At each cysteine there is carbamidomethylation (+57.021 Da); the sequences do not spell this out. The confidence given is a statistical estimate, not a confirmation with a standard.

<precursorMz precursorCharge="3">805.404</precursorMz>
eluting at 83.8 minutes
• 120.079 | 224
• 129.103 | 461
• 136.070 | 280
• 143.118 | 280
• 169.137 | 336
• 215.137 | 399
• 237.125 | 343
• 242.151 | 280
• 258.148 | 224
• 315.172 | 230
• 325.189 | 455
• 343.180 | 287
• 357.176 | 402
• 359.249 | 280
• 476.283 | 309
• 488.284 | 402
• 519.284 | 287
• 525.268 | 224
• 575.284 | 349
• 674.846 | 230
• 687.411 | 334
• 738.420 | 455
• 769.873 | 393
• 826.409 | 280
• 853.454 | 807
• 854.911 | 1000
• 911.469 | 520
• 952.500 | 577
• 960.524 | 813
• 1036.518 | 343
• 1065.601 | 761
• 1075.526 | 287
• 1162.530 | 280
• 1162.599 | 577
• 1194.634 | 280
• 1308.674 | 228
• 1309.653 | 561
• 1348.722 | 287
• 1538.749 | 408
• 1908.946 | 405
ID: AGLTYSLGINDFSDWSKAELAR
Confidence in the match: 99%
Other possibilities: none in contention
Modifications: none | Molecular formula: C108H164N28O35 | Calculated monoisotopic mass: 2413.1914 Da | Intensity explained: 48% | Bonds covered: 12 of 21 | Observed mass: 2413.190 Da
Annotated peaks: 488.284: y4 | 687.411: y6 | 960.524: y8 | 1162.599: y10 | 1309.653: y11 | 1538.749: y13 | 769.873: y13 2+ | 826.409: y14 2+ | 854.911: y15 2+ | 911.469: y16 2+ | 1908.946: y17 | 1036.518: y18 2+ | 242.151: b3 | 325.189: b4-H2O | 575.284: b6-H2O | 258.148: internal SLG | 120.079: F immonium

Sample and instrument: Sample species: Cyprinus carpio. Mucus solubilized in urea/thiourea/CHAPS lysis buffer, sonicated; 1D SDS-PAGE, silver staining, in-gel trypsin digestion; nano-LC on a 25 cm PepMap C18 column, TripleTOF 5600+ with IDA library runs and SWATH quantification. Recorded for this sample: material: skin mucus; treatment: non-exposed control; group: non-exposed control. The proteins were cleaved with trypsin. Acquisition instrument: TripleTOF 5600.